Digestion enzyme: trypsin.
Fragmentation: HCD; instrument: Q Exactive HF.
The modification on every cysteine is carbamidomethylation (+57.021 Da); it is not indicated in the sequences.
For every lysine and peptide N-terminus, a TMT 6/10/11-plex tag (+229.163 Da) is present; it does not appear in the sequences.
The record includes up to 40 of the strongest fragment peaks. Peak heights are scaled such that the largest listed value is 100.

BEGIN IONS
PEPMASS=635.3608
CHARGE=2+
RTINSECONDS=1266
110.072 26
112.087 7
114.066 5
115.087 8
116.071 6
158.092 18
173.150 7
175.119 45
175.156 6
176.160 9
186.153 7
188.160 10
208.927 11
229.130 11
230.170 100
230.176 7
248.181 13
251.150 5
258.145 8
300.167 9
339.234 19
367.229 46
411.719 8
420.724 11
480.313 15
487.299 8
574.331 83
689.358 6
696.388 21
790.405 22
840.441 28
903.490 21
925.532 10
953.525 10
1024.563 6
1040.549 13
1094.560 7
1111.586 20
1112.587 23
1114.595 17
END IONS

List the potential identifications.
HITDSGLAAR, almost certain, 99%

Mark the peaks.
110.072 (Imm-H), 112.087 (Imm-R-NH3), 158.092 (y1-NH3+), 175.119 (y1+), 229.130 (y2-NH3+), 230.170 (tag ion), 258.145 (internal-SGL), 300.167 (y3-NH3+), 339.234 (a1+), 367.229 (b1+), 411.719 (b6-H2O++), 420.724 (b6++), 480.313 (b2+), 487.299 (y5+), 574.331 (y6+), 689.358 (y7+), 696.388 (b4+), 790.405 (y8+), 840.441 (b6+), 903.490 (y9+), 925.532 (a7+), 953.525 (b7+), 1024.563 (b8+)

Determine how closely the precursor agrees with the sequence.
The m/z should be 635.3593 in theory, so the error is +2.4 ppm.